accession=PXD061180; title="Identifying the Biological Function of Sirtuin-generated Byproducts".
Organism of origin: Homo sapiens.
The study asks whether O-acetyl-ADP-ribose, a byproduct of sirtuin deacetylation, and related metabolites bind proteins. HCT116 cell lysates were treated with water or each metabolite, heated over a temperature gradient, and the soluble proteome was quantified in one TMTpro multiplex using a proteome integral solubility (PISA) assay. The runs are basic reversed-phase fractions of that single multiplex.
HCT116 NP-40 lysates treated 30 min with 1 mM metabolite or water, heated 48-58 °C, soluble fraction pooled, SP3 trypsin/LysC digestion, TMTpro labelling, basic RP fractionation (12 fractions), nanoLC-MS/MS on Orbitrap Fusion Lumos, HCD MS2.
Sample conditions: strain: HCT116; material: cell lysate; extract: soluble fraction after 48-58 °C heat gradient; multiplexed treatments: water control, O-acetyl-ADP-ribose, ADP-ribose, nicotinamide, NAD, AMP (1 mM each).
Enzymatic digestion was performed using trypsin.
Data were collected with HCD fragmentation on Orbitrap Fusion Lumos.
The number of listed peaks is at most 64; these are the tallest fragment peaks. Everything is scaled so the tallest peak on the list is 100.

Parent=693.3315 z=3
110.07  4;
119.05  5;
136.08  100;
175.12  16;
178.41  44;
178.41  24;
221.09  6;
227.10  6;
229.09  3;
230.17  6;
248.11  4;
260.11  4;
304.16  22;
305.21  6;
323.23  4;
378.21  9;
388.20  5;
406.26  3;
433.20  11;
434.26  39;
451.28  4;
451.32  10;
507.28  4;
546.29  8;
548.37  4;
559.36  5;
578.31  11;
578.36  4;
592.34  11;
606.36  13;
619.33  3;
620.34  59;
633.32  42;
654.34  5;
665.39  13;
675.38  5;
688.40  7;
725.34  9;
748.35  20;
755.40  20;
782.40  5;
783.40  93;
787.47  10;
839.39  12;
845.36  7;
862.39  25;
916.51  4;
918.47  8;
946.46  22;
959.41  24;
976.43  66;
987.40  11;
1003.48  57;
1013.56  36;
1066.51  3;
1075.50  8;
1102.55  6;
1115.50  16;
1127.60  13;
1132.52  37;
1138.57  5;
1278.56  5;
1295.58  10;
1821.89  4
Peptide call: (+304.21)-EWYYGVNNDSLEER, confident
PTMs: a TMTpro tag on the N-terminus; Monoisotopic mass: 2076.9713 Da; Precursor mass error: +0.6 ppm; Backbone bonds with an ion: 13 of 13; Protein: Protein kintoun (DNAAF2, Q9NVR5); Position in protein: 610-623
Fragment ions: 136.08 is imm. Y, 175.12 is y(1), 221.09 is internal YG, 229.09 is internal NN, 304.16 is y(2), 305.21 is whole tag, 406.26 is a(1), 433.20 is y(3), 434.26 is b(1), 546.29 is y(4), 592.34 is a(2), 620.34 is b(2), 633.32 is y(5), 748.35 is y(6), 755.40 is a(3), 783.40 is b(3), 845.36 is y(7)-NH3, 862.39 is y(7), 918.47 is a(4), 946.46 is b(4), 959.41 is y(8)-NH3, 976.43 is y(8), 1003.48 is b(5), 1075.50 is y(9), 1102.55 is b(6), 1115.50 is y(10)-NH3, 1132.52 is y(10), 1278.56 is y(11)-NH3, 1295.58 is y(11)